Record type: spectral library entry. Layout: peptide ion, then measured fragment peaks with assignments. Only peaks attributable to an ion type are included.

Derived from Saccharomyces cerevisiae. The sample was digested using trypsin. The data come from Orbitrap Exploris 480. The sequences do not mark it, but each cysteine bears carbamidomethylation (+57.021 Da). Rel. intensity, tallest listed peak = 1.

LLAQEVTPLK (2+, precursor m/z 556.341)
Masse 129.103 Int. 0.12 (y1-H2O)
Masse 130.086 Int. 0.08 (y1-NH3)
Masse 147.113 Int. 0.17 (y1)
Masse 199.181 Int. 1.00 (a2)
Masse 200.102 Int. 0.13 (int(AQ))
Masse 227.175 Int. 0.42 (b2)
Masse 260.199 Int. 0.08 (y2)
Masse 329.143 Int. 0.08 (int(AQE))
Masse 357.250 Int. 0.68 (y3)
Masse 398.732 Int. 0.11 (y7-H2O(2+))
Masse 458.297 Int. 0.24 (y4)
Masse 686.408 Int. 0.28 (y6)
Masse 797.446 Int. 0.18 (y7-NH3)
Masse 814.468 Int. 0.23 (y7)
Masse 885.506 Int. 0.81 (y8)
Probability correct: 0.99

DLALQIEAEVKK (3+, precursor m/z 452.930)
Masse 101.071 Int. 0.12 (Imm-Q)
Masse 102.055 Int. 0.07 (Imm-E)
Masse 129.102 Int. 0.23 (y1-H2O)
Masse 130.086 Int. 0.03 (y1-NH3)
Masse 147.113 Int. 0.08 (y1)
Masse 157.134 Int. 0.24 (int(LA-CO))
Masse 185.129 Int. 0.11 (int(LA))
Masse 201.123 Int. 1.00 (a2)
Masse 214.156 Int. 0.04 (int(LQ-CO))
Masse 229.118 Int. 0.17 (b2)
Masse 242.151 Int. 0.09 (int(LQ))
Masse 275.208 Int. 0.09 (y2)
Masse 300.156 Int. 0.10 (b3)
Masse 313.187 Int. 0.08 (int(ALQ))
Masse 330.130 Int. 0.04 (int(EAE))
Masse 374.275 Int. 0.06 (y3)
Masse 463.770 Int. 0.15 (y8-H2O(2+))
Masse 464.264 Int. 0.16 (y8-NH3(2+))
Masse 472.772 Int. 0.03 (y8(2+))
Masse 503.322 Int. 0.05 (y4)
Masse 564.837 Int. 0.05 (y10(2+))
Masse 574.360 Int. 0.12 (y5)
Masse 685.390 Int. 0.04 (y6-H2O)
Masse 703.396 Int. 0.18 (y6)
Masse 816.482 Int. 0.26 (y7)
Masse 927.521 Int. 0.07 (y8-NH3)
Masse 944.542 Int. 0.09 (y8)
Probability correct: 0.99